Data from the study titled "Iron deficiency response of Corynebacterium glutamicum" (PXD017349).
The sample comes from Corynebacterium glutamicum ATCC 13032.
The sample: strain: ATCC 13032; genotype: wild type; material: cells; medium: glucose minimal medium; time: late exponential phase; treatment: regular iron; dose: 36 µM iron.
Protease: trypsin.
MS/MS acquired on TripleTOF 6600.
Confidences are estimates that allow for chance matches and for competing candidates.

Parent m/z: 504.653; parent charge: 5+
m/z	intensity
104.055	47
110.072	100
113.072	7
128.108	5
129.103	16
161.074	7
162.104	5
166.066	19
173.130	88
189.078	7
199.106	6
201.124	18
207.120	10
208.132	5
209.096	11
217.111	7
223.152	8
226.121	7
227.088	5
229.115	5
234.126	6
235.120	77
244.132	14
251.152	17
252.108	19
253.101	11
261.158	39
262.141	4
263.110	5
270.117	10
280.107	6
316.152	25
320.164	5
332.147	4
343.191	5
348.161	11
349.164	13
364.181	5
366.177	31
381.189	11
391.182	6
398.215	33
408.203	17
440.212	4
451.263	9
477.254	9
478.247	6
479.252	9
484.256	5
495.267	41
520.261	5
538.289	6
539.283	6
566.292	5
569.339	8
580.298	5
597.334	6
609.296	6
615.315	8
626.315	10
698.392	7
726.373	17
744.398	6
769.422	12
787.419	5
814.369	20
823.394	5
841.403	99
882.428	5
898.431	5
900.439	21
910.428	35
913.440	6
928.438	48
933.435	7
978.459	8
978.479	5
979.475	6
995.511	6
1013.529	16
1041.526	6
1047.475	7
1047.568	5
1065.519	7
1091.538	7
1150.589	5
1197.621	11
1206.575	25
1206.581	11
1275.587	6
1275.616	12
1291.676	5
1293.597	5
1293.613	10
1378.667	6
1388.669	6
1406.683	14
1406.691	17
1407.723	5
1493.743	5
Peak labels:
* 110.072 = imm H
* 173.130 = a2
* 104.055 = imm M
* 495.267 = y4
* 261.158 = y2
* 398.215 = y3
* 366.177 = int(DLH)
* 316.152 = b3
* 814.369 = y7
* 201.124 = b2
* 1406.691 = b12
* 129.103 = y1-H2O
* 244.132 = y2-NH3
* 349.164 = int(PHN)
* 381.189 = y3-NH3
* 626.315 = y5
* 1388.669 = b12-H2O
* 478.247 = y4-NH3
* 597.334 = int(PERTI)
* 913.440 = y8
* 1291.676 = b11
* 484.256 = int(PERT)
* 566.292 = b5
* 1493.743 = b13
* 520.261 = int(HPER)
Possible peptides:
1. SLDLHPERTIEDSIVGMMPHNK (0.99)
Elemental formula: C107H175N31O35S2
Theoretical neutral mass: 2518.2308 Da
Intensity explained: 40%
Backbone bonds with an ion: 12 of 21
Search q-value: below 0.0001
Taxon: Corynebacterium glutamicum
Precursor neutral mass: 2518.229 Da